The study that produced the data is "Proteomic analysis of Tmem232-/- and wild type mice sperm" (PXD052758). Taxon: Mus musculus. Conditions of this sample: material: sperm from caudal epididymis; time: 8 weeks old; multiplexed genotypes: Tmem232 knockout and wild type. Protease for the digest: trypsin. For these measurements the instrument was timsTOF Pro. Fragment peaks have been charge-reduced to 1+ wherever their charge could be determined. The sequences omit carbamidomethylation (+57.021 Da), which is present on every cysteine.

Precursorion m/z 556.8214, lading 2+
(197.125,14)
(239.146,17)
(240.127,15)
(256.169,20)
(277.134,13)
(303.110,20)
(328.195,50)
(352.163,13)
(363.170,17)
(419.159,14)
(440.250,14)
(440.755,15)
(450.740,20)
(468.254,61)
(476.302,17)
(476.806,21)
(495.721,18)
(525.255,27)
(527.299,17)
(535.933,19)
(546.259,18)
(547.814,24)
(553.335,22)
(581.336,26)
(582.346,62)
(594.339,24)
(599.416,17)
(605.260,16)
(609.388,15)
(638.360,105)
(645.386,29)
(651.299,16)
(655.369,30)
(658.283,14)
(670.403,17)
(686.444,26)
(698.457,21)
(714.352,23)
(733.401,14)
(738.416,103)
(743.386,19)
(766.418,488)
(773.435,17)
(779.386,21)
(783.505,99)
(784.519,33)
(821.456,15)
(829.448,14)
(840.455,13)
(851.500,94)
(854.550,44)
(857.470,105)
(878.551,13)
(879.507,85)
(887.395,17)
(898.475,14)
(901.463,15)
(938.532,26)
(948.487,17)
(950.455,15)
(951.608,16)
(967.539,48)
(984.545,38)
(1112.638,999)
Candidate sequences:
  VRPDLGQLSK - 99%
Modified residues: none; Molecular formula: C48H85N15O15; Calculated monoisotopic mass: 1111.6350 Da; Mass error: -6.0 ppm; Bonds covered: 6 of 9; From protein: NADH dehydrogenase [ubiquinone] 1 alpha subcomplex subunit 8 (Ndufa8, Q9DCJ5); Taxon: Mus musculus; Observed mass: 1111.628 Da; Order taken from the database: V1-R2, P3-D4, S9-K10
Peaks accounted for:
precursor	1112.638
b7	766.418
y8	857.470
b6	638.360
a8	851.500
b8	879.507
b4	468.254
y6	645.386
b5	581.336
precursor-H2O(2+)	547.814
y7-NH3	743.386
b2-NH3	239.146
b8(2+) isotope	440.755
b8(2+)	440.250